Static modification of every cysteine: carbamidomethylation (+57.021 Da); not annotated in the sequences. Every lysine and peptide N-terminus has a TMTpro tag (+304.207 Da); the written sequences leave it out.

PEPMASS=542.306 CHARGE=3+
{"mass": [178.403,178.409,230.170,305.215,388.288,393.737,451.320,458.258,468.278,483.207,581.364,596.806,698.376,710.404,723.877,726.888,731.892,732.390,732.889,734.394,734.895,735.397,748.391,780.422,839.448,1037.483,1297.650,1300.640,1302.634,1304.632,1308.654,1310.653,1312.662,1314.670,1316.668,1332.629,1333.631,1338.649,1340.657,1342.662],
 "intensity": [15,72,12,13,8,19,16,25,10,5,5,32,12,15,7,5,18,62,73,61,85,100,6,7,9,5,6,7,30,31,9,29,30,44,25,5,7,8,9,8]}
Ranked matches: {"YIEEAIEK with a sodium ion in place of a proton (+21.982 Da); the site is not settled": 0.40}
Peak identities: 305.22 (cleaved tag) | 393.74 (y4^2) | 451.32 (y1) | 458.26 (y5^2) | 468.28 (b1) | 581.36 (b2) | 710.40 (b3) | 839.45 (b4)

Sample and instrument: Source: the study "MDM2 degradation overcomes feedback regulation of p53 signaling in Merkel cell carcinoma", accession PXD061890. Biological source: Homo sapiens. The proteins had been digested by trypsin. Fragment spectra were generated by HCD and measured on Orbitrap Fusion Lumos.